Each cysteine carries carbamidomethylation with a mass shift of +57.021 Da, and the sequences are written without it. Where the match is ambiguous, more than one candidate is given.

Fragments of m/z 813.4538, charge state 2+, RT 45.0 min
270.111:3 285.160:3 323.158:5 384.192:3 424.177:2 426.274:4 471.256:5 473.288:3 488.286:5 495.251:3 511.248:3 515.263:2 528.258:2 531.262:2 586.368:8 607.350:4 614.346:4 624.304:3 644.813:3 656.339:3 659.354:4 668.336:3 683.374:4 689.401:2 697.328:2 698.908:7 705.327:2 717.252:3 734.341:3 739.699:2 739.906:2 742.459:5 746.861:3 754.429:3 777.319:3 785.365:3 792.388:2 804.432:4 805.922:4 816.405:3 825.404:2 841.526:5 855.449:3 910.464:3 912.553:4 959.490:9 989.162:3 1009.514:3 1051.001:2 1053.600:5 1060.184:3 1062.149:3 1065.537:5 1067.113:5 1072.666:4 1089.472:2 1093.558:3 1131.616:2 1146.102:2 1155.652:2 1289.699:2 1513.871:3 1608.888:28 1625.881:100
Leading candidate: DNKLNEAVGVLNALR, 99%
Mods: none; Chemical formula: C69H120N22O23; Calculated mass: 1624.8897 Da; Precursor mass error: +2.1 ppm; Bonds covered: 7 of 14; Protein match: RagB/SusD domain protein (Fjoh_3801, A5FDB1); Location: 355-369; Observed mass: 1624.893 Da
Annotated peaks:
270.111 3 unknown
285.160 3 unknown
323.158 5 unknown
384.192 3 b7-H2O++
424.177 2 unknown
426.274 4 unknown
471.256 5 b4+
473.288 3 y4+
488.286 5 unknown
495.251 3 unknown
511.248 3 unknown
515.263 2 unknown
528.258 2 unknown
531.262 2 unknown
586.368 8 y5+
607.350 4 unknown
614.346 4 unknown
624.304 3 unknown
644.813 3 unknown
656.339 3 unknown
659.354 4 unknown
668.336 3 unknown
683.374 4 unknown
689.401 2 unknown
697.328 2 b6-NH3+
698.908 7 y13++
705.327 2 unknown
717.252 3 unknown
734.341 3 unknown
739.699 2 unknown
739.906 2 unknown
742.459 5 y7+
746.861 3 unknown
754.429 3 unknown
777.319 3 unknown
785.365 3 unknown
792.388 2 unknown
804.432 4 unknown
805.922 4 unknown
816.405 3 unknown
825.404 2 unknown
841.526 5 y8+
855.449 3 unknown
910.464 3 unknown
912.553 4 y9+
959.490 9 unknown
989.162 3 unknown
1009.514 3 unknown
1051.001 2 unknown
1053.600 5 unknown
1060.184 3 unknown
1062.149 3 unknown
1065.537 5 unknown
1067.113 5 unknown
1072.666 4 unknown
1089.472 2 unknown
1093.558 3 unknown
1131.616 2 unknown
1146.102 2 unknown
1155.652 2 y11+
1289.699 2 unknown
1513.871 3 unknown
1608.888 28 unknown
1625.881 100 unknown

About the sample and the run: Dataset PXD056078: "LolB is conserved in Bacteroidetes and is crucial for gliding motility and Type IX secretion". The biological source of the sample is Flavobacterium johnsoniae. Digestion of the proteins employed trypsin. Tandem mass spectra were obtained on timsTOF Pro.